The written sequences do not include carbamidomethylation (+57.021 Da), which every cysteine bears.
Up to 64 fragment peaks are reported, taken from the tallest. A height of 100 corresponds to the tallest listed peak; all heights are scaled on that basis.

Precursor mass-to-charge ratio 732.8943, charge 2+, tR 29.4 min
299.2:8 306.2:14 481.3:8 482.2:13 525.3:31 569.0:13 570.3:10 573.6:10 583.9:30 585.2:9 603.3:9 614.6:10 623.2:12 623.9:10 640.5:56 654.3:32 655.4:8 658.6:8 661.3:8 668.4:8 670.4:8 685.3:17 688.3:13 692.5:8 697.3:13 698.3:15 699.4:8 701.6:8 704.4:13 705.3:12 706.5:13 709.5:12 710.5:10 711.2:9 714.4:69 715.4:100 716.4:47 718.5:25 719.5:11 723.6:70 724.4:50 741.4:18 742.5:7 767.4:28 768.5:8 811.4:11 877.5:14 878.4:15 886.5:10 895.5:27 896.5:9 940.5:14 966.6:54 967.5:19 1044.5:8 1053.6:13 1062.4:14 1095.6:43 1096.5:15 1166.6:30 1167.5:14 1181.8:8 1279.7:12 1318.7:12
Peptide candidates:
#1 GQLAEAQLELQHK	secure
Formula: C63H105N19O21 | Calculated mass: 1463.7732 Da | Share of listed intensity explained: 53% | Bond coverage: 12 of 12 | Source protein: GRIP domain-containing protein (CHLRE_09g398808v5, A0A2K3DEU8) | Protein's organism: Chlamydomonas reinhardtii | Observed mass: 1463.774 Da | Order taken from the database: none
Identified fragments:
  723.6 prec-18^2
  640.5 y11^2
  966.6 y8
  1095.6 y9
  654.3 y5
  525.3 y4
  583.9 y10^2
  1166.6 y10
  767.4 y6
  895.5 y7
  967.5 y8+i
  1096.5 y9+i
  878.4 y7-17
  698.3 b7
  940.5 b9
  1167.5 y10+i
  877.5 y7-18
  1053.6 b10
  482.2 b5-17
  704.4 y12^2
  1318.7 b12
  1279.7 y11
  811.4 b8
  570.3 b6
  896.5 y7+i
  655.4 y5+i
  299.2 b3
  1181.8 b11
  670.4 a7
  699.4 b7+i
  768.5 y6+i
  481.3 b5-18

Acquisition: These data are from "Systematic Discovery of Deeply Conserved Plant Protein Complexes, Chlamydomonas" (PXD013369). Origin (species): Chlamydomonas reinhardtii. Sample details: run type: fraction series; material: whole cells; fraction: 50. Digestion: trypsin. The fragments were produced by CID. Fragment tolerance: 0.5 m/z.